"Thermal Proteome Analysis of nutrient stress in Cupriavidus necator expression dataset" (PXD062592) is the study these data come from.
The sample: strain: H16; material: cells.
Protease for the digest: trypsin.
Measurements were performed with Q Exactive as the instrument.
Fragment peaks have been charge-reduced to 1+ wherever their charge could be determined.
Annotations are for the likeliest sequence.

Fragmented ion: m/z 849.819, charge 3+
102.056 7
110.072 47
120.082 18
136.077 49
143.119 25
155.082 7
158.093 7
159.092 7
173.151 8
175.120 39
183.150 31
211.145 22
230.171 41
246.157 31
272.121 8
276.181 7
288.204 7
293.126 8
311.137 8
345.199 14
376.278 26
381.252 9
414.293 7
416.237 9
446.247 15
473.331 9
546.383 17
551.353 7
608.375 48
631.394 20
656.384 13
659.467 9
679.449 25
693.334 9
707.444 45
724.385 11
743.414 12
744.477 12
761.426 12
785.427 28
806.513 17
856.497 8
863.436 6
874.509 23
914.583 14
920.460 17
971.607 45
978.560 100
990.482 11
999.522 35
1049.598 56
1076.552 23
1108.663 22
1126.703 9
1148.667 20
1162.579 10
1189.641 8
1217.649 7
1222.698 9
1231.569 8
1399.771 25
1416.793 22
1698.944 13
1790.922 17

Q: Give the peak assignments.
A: 978.560 b8; 1049.598 b9; 608.375 b4; 110.072 imm(H); 707.444 b5; 230.171 tag ion; 175.120 y1; 183.150 internal PI-CO; 246.157 y2; 1399.771 y15; 679.449 a5; 1076.552 y12; 211.145 internal PI; 1148.667 b10; 120.082 imm(F); 806.513 b6; 920.460 y10; 693.334 y7; 381.252 internal AVPI; 1189.641 y13; 158.093 y1-NH3; 276.181 b3(2+); 551.353 b3; 414.293 b2; 863.436 y9

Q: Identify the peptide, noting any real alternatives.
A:
  [+229.1629]-ALHGVVGDAVPIIGVGGIFGGADAR | 0.90

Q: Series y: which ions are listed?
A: y1, y2, y7, y9, y10, y12, y13 and y15.

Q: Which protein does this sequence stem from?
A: Dihydroorotate dehydrogenase (quinone) (pyrD, Q0KBT4), residues 287 to 311.

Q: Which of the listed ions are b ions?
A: b2, b3, b4, b5, b6, b8, b9 and b10.